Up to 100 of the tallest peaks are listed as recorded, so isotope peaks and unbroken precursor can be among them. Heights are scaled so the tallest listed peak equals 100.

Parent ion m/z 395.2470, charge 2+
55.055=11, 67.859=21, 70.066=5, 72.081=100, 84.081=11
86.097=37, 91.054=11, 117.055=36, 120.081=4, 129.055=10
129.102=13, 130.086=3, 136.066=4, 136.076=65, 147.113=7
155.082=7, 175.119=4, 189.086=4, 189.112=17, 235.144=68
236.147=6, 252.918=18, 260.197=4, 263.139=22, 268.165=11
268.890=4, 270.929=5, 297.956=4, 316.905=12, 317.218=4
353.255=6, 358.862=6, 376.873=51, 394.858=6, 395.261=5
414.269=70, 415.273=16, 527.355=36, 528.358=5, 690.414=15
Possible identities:
1. VYLPGLK (confidence 0.99)
Modified residues: none | Elemental formula: C39H64N8O9 | Monoisotopic mass: 788.4796 Da | Matched intensity: 68% | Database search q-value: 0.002 | Protein: Malate dehydrogenase, peroxisomal (MDH3, P32419) | Position in protein: 266-272 | Observed mass: 788.479 Da | Residues whose order the peaks leave open: none
Explained peaks:
  72.081 imm V
  414.269 y4
  235.144 a2
  136.076 imm Y
  86.097 imm L/I
  527.355 y5
  263.139 b2
  415.273 y4 iso1
  690.414 y6
  129.102 y1-H2O
  84.081 imm K-NH3
  268.165 int(LPG)
  155.082 int(PG)
  147.113 y1
  236.147 a2 iso1
  70.066 imm P
  528.358 y5 iso1
  317.218 y3
  260.197 y2
  130.086 y1-NH3

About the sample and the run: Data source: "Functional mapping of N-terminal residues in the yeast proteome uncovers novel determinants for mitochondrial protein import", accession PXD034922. The sample was obtained from Saccharomyces cerevisiae. Conditions of this sample: strain: BY4741; material: cells; genotype: ARD1-protein A tagged; treatment: bait Ard1p (NatA); extract: IgG affinity purification of translating ribosomes (sel-TRAP). The proteins underwent trypsin digestion. Instrument used: Q Exactive. Fragmentation used: HCD.